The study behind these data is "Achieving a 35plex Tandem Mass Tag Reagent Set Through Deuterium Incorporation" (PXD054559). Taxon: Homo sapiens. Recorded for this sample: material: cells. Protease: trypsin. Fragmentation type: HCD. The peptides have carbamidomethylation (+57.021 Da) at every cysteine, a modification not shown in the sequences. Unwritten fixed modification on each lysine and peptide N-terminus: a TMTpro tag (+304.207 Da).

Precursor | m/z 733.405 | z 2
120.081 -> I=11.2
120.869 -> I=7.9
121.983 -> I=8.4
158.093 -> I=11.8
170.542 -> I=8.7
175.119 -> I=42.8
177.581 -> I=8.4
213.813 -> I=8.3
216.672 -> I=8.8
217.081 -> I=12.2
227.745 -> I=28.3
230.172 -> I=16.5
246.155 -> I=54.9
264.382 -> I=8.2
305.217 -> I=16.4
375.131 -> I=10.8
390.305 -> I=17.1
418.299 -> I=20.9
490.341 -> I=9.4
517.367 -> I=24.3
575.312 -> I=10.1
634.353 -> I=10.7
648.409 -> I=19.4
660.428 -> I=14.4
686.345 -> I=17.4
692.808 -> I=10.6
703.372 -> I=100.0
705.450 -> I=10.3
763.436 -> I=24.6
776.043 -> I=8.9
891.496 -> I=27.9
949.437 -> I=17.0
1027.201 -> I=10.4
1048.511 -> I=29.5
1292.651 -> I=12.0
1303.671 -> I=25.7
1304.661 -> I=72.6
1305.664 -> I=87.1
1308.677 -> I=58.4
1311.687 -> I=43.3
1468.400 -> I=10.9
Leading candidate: LVMDQISEAR
Match confidence: 99%
Calculated mass: 1464.7931 Da | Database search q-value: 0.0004 | Protein match: Histone deacetylase complex subunit SAP130 (SAP130, Q9H0E3) | Protein's organism: Homo sapiens | Order not shown by the fragments: I6-E8
Assignments:
mz,ion
703.372,y6
246.155,y2
175.119,y1
1048.511,y9
891.496,b5
763.436,b4
517.367,b2
418.299,b1
648.409,b3
686.345,y6-NH3
390.305,a1
949.437,y8
305.217,intact tag
217.081,SE internal
158.093,y1-NH3
375.131,MDQ internal
575.312,y5